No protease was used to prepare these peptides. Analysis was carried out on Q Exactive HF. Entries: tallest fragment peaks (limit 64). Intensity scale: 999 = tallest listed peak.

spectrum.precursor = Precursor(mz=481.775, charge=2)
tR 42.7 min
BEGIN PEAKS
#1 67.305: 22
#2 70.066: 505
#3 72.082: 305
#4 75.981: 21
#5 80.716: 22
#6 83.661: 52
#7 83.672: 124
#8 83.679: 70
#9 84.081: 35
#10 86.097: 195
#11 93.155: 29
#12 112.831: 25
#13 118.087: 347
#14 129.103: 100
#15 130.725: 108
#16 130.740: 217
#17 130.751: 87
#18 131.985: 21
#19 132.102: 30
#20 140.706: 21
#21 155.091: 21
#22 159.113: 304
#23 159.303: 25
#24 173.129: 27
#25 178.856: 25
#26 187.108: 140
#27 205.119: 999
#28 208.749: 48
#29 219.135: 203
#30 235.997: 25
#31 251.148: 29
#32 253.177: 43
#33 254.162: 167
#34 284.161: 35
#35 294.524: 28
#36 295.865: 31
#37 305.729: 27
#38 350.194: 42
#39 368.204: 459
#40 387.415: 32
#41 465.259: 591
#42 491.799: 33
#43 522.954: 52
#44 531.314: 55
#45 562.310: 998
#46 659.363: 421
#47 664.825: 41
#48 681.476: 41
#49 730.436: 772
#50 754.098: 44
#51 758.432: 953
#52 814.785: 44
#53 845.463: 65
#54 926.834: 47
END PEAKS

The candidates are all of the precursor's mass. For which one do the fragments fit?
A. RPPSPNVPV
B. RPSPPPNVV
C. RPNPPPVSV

Answer: C
b and y ions that find a matching peak: 3 for A, 3 for B and 9 for C.

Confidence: 99%
Ion assignments: 70.066 P immonium, 72.082 V immonium, 118.087 y1, 187.108 y2-H2O, 205.119 y2, 254.162 b2, 284.161 internal PVS, 350.194 b3-H2O, 368.204 b3, 465.259 b4, 562.310 b5, 659.363 b6, 730.436 a7, 758.432 b7, 845.463 b8